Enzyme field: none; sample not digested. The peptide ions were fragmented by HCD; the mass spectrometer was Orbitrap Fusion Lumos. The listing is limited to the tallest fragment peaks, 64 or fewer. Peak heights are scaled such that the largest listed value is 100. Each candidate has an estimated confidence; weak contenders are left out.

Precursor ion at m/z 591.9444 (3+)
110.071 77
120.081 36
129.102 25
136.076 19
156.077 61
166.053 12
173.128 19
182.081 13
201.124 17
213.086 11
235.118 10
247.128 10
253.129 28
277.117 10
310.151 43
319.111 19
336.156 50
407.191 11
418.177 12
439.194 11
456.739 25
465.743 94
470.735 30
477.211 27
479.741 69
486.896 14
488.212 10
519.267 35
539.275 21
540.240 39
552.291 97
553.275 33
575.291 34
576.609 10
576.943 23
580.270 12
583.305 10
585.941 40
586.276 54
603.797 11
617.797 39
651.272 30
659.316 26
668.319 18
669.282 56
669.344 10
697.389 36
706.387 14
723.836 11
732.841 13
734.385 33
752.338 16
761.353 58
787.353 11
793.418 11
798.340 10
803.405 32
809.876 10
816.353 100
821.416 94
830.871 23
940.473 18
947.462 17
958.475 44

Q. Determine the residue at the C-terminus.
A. Residue: histidine (H).

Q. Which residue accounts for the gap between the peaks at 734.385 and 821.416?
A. The interval measures 87.031 and matches serine (S), residue mass 87.032.

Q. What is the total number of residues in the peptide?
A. It contains 15 residues.

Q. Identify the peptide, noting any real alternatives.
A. LSDRYVSHFETEGPH
ID confidence: 0.99

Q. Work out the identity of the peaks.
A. 156.08: y1 | 253.13: y2 | 310.15: y3 | 439.19: y4 | 540.24: y5 | 669.28: y6 | 816.35: y7 | 477.21: y8 2+ | 486.90: y12 3+ | 787.35: y13 2+ | 830.87: y14 2+ | 201.12: b2 | 734.39: b6 | 821.42: b7 | 958.48: b8 | 479.74: b8 2+ | 553.28: b9 2+ | 617.80: b10 2+ | 668.32: b11 2+ | 732.84: b12 2+ | 761.35: b13 2+ | 809.88: b14 2+ | 235.12: y2-H2O | 651.27: y6-H2O | 798.34: y7-H2O | 803.41: b7-H2O | 470.74: b8-H2O 2+ | 659.32: b11-H2O 2+ | 723.84: b12-H2O 2+ | 173.13: a2 | 706.39: a6 | 793.42: a7 | 585.94: parent-H2O 3+ | 277.12: FE internal | 110.07: imm. H | 120.08: imm. F | 136.08: imm. Y | 586.28: parent-H2O 3+ iso1